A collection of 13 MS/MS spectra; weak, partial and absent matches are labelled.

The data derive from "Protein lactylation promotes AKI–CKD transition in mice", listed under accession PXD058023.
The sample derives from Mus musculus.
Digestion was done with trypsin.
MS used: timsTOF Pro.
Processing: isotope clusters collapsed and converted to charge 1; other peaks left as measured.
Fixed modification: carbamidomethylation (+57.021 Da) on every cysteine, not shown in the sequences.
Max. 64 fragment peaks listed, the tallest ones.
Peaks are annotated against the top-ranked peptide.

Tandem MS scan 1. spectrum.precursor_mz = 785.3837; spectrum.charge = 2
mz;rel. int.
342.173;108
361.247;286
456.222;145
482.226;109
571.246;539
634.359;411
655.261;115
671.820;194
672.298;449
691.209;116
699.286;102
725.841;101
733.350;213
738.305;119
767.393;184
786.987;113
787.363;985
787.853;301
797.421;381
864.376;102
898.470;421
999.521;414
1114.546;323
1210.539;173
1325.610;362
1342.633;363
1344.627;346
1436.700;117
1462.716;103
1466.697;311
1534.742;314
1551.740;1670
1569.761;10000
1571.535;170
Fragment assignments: 361.247 y2 +K(+86.04)K; 634.359 y4 +CI; 797.421 y5 +Y; 898.470 y6 +T; 999.521 y7 +T; 1114.546 y8 +D; 1342.633 y10 +NN; 671.820 y10^2; 342.173 b3 +NIN; 456.222 b4 +N; 571.246 b5 +D; 672.298 b6 +T; 1325.610 y10-NH3; 655.261 b6-NH3; 1569.761 precursor
Peptide call: NINNDTTYCIK(+86.04)K
Est. probability: 0.90
Next best: none
Residues whose order the peaks leave open: N1-I2, C9-I10, K11-K12

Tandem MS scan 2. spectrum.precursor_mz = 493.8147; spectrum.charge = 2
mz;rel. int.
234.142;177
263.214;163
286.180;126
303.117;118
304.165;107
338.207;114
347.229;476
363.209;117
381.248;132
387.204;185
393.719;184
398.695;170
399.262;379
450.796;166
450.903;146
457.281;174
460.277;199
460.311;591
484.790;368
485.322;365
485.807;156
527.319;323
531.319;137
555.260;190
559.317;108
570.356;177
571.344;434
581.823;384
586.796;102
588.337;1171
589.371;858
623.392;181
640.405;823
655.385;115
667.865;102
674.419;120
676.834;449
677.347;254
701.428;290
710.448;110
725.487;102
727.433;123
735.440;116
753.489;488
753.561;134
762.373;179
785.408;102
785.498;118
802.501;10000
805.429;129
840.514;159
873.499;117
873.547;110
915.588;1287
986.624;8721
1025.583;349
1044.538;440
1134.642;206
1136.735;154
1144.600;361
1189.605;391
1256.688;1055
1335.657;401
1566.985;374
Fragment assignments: 234.142 y2 +SK; 347.229 y3 +L; 460.311 y4 +I; 802.501 y6 +K(+86.04)Q; 915.588 y7 +L; 399.262 b3 +ALK(+86.04); 527.319 b4 +Q; 640.405 b5 +I; 753.489 b6 +L; 840.514 b7 +S; 570.356 y5-H2O; 571.344 y5-NH3; 286.180 y5-NH3^2; 381.248 b3-H2O; 986.624 precursor
Peptide call: ALK(+86.04)QILSK
Est. probability: 0.90
Next best: none
Residues whose order the peaks leave open: none

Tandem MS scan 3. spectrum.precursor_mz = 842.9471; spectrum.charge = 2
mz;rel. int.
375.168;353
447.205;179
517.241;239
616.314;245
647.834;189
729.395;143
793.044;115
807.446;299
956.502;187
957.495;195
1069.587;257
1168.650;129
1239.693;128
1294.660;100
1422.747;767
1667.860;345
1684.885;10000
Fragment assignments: 956.502 y7; 1069.587 y8 +L; 1168.650 y9 +V; 1239.693 y10 +A; 375.168 b2 +CK(+86.04); 517.241 b4 +AA; 616.314 b5 +V; 729.395 b6 +L; 1294.660 b10; 647.834 b10^2; 1422.747 b11 +K; 1684.885 precursor
Peptide call: CK(+86.04)AAVLWELHKPF
Est. probability: 0.90
Next best: none
Termini: one end was not made by the enzyme | Residues whose order the peaks leave open: C1-K2, W7-H10, P12-F13

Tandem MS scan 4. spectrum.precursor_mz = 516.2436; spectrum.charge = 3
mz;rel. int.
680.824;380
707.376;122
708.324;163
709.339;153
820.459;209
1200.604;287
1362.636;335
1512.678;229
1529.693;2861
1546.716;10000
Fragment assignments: 707.376 y5; 820.459 y6 +L; 1200.604 y9 +NEH; 680.824 y10^2 +C; 1546.716 precursor
Peptide call: WCNEHLK(+86.04)CVSK
Est. probability: 0.35
Next best: something unlisted (0.65)

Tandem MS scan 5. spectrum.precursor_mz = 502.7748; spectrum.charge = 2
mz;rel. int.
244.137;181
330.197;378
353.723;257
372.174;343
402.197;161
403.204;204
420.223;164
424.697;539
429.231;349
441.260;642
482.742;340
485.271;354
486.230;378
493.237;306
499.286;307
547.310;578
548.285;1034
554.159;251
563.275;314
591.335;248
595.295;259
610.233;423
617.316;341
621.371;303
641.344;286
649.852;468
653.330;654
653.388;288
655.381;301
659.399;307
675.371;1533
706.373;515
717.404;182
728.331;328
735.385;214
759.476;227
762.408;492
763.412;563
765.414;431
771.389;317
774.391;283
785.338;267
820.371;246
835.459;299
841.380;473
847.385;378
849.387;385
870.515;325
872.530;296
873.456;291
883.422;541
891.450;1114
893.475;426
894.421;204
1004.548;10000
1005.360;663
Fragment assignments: 420.223 y3 +WSK; 548.285 y4 +Q; 762.408 y5 +K(+86.04); 891.450 y6 +E; 771.389 b5; 403.204 y3-NH3; 873.456 y6-H2O
Peptide call: LEK(+86.04)QWSK
Est. probability: 0.35
Next best: something unlisted (0.65)

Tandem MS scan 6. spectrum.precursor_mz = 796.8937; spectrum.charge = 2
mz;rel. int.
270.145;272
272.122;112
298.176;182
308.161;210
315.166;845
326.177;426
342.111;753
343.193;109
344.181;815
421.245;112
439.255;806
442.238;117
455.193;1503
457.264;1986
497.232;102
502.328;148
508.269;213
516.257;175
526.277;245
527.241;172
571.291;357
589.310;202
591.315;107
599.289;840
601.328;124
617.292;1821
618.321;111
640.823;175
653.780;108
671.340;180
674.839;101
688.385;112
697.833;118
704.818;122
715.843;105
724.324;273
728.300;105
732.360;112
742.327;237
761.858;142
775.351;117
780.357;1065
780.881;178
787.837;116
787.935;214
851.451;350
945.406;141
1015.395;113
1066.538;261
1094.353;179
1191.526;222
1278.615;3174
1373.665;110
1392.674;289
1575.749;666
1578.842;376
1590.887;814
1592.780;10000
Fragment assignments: 502.328 y4; 688.385 y6 +GE; 851.451 y7 +Y; 1066.538 y9 +SQ; 1278.615 y11 +PD; 1392.674 y12 +N; 315.166 b2 +K(+72.02)N; 527.241 b4 +PD; 742.327 b6 +SQ; 724.324 b6-H2O; 945.406 b8-NH3; 1592.780 precursor
Peptide call: K(+72.02)NPDSQYGELIEK
Est. probability: 0.75
Next best: something unlisted (0.25)

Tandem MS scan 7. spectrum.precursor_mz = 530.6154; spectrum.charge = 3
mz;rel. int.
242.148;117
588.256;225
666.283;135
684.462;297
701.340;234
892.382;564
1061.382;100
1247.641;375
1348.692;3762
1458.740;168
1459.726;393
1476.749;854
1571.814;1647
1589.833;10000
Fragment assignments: 684.462 y5; 1247.641 y9; 1348.692 y10 +T; 1476.749 y11 +Q; 242.148 b2 +LQ; 1458.740 y11-H2O; 1459.726 y11-NH3; 1589.833 precursor
Peptide call: LQTCCDKPLLK(+86.04)K
Est. probability: 0.35
Next best: something unlisted (0.65)

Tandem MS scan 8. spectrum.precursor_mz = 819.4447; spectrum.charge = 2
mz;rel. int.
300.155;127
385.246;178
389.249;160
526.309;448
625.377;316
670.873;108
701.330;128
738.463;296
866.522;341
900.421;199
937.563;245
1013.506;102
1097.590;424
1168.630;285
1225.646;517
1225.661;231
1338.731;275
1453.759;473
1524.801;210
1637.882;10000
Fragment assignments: 389.249 y2 +K(+86.04)R; 526.309 y3 +H; 625.377 y4 +V; 738.463 y5 +I; 866.522 y6 +Q; 937.563 y7 +A; 1097.590 y8 +C; 1168.630 y9 +A; 1225.646 y10 +G; 1338.731 y11 +I; 1453.759 y12 +D; 1524.801 y13 +A; 300.155 b3 +LAD; 701.330 b7; 900.421 b9 +AQ; 1013.506 b10 +I; 1637.882 precursor
Peptide call: LADIGACAQIVHK(+86.04)R
Est. probability: 0.90
Next best: none
Residues whose order the peaks leave open: K13-R14

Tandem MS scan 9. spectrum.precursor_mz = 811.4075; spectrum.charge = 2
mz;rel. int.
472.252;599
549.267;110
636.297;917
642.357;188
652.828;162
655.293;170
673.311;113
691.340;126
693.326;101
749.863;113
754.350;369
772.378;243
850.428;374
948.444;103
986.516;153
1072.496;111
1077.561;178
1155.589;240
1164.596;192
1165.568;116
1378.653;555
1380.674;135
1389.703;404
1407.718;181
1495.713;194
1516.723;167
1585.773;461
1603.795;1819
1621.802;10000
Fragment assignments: 549.267 y4; 636.297 y5 +S; 850.428 y6 +K(+86.04); 1077.561 y8 +QV; 1164.596 y9 +S; 1380.674 y11 +SE; 673.311 b6; 772.378 b7 +V; 986.516 b8 +K(+86.04); 655.293 b6-H2O; 1621.802 precursor
Peptide call: QLSESQVK(+86.04)SLCEK
Est. probability: 0.40
Next best: something unlisted (0.60)

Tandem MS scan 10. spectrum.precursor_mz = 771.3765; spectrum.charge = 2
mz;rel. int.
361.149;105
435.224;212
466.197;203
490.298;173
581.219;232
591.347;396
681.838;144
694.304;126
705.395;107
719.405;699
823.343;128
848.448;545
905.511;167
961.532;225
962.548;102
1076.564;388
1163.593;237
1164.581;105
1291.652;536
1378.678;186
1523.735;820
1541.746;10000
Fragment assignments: 490.298 y3 +K(+86.04)TR; 591.347 y4 +T; 719.405 y5 +Q; 848.448 y6 +E; 961.532 y7 +L; 1076.564 y8 +D; 1163.593 y9 +S; 1291.652 y10 +Q; 1378.678 y11 +S; 466.197 b4; 581.219 b5 +D; 694.304 b6 +L; 823.343 b7 +E; 361.149 b3-H2O; 1541.746 precursor
Peptide call: YSQSDLEQTK(+86.04)TR
Est. probability: 0.90
Next best: none
Residues whose order the peaks leave open: K10-R12

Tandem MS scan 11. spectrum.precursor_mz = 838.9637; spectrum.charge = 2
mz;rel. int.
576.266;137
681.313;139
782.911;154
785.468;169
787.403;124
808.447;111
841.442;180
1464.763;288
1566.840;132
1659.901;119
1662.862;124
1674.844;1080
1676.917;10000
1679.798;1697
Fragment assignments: 1464.763 y13; 1676.917 precursor
Peptide call: IVKEAHEPLAVADAK(+86.04)
Est. probability: 0.35
Next best: something unlisted (0.65)

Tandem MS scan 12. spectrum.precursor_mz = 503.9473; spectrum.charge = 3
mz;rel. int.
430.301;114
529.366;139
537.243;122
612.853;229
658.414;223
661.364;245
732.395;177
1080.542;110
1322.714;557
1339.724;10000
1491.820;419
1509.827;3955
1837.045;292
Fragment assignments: 430.301 y4; 529.366 y5 +V; 658.414 y6 +E; 612.853 y10^2; 1339.724 y11 +D; 537.243 b5; 1080.542 b9; 661.364 y11-H2O^2; 1509.827 precursor
Peptide call: GIDNHTK(+86.04)EVVAIK
Est. probability: 0.90
Next best: none
Residues whose order the peaks leave open: G1-I2, N4-H5, T6-K7, V10-K13

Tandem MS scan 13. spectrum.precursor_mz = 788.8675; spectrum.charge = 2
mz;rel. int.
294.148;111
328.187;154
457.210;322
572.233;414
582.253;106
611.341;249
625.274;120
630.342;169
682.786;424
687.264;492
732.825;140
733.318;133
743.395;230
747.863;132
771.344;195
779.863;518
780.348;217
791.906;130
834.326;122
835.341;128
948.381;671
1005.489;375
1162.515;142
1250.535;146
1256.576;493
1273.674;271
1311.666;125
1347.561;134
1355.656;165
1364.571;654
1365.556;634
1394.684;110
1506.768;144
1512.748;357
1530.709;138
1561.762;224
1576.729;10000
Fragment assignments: 294.148 y2 +M(+15.99)K; 457.210 y3 +Y; 572.233 y4 +D; 687.264 y5 +D; 834.326 y6 +F; 948.381 y7 +N; 1162.515 y8 +K(+86.04); 625.274 y9^2 +S; 1364.571 y10 +D; 682.786 y10^2; 328.187 b3 +LVD; 743.395 b6 +SK(+86.04)N; 1005.489 b8 +FD; 611.341 b5-H2O; 779.863 precursor-H2O^2; 780.348 precursor-NH3^2; 1576.729 precursor
Peptide call: LVDSK(+86.04)NFDDYM(+15.99)K
Est. probability: 0.90
Next best: none
Residues whose order the peaks leave open: L1-V2, M11-K12